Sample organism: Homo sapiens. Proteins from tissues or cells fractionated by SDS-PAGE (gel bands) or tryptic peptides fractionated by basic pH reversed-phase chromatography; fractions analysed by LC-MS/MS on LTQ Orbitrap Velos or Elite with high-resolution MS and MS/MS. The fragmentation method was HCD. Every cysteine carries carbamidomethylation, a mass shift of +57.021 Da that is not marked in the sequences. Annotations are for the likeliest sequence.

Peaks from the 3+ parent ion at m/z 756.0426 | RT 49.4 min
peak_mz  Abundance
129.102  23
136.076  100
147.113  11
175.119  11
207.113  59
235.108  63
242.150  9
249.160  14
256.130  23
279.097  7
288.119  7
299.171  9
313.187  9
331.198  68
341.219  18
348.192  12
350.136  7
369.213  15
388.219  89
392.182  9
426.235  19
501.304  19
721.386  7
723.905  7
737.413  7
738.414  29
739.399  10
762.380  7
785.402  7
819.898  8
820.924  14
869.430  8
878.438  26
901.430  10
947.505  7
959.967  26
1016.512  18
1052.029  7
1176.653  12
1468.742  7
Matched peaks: 947.505 [y(8)], 1176.653 [y(10)], 1468.742 [y(12)], 785.402 [y(13)^2], 820.924 [y(14)^2], 878.438 [y(15)^2], 959.967 [y(16)^2], 1016.512 [y(17)^2], 1052.029 [y(18)^2], 235.108 [b(2)], 348.192 [b(3)], 869.430 [y(15)-H2O^2], 207.113 [a(2)], 279.097 [int YD], 288.119 [int DAT], 350.136 [int YDA], 392.182 [int LYD], 136.076 [immonium Y]
Assignment: YALYDATYETKESKKEDLV (99%)
Molecular formula: C102H156N22O36
Bonds covered: 9 of 18
Observed mass: 2265.106 Da
Stretches of unproven order: Y8-E9, T10-K11, E12-V19